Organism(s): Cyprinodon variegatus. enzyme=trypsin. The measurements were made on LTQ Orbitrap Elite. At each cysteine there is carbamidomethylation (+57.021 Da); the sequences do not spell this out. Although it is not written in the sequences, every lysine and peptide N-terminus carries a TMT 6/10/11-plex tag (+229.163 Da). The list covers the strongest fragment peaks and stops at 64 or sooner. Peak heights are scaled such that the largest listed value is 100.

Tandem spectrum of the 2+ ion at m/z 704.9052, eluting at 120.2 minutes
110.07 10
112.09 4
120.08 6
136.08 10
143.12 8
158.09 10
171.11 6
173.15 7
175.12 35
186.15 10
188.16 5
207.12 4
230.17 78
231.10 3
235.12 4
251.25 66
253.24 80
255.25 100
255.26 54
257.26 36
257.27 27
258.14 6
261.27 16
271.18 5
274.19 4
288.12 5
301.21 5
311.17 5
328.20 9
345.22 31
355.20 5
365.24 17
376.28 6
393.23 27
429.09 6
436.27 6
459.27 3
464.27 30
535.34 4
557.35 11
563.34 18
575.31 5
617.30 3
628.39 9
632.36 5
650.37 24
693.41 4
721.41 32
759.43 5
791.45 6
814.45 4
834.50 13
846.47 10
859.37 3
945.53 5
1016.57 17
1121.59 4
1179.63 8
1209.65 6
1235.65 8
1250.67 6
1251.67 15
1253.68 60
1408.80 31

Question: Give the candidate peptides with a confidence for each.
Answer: YAVSALTEGLR
Match probability: 99%

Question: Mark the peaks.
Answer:
ion	m/z
y1 +R	175.12
y3 +GL	345.22
y5 +TE	575.31
y7 +AL	759.43
y8 +S	846.47
y9 +V	945.53
y10 +A	1016.57
b1 +Y	393.23
b2 +A	464.27
b3 +V	563.34
b4 +S	650.37
b5 +A	721.41
b6 +L	834.50
b9 +TEG	1121.59
y1-NH3	158.09
y2-NH3	271.18
y3-NH3	328.20
b4-H2O	632.36
a1	365.24
a2	436.27
a3	535.34
a5	693.41
prec	1408.80
AVS internal	258.14
TEG internal	288.12
imm R-NH3	112.09
imm Y	136.08
cleaved tag	230.17

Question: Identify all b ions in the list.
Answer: b1, b2, b3, b4, b5, b6 and b9.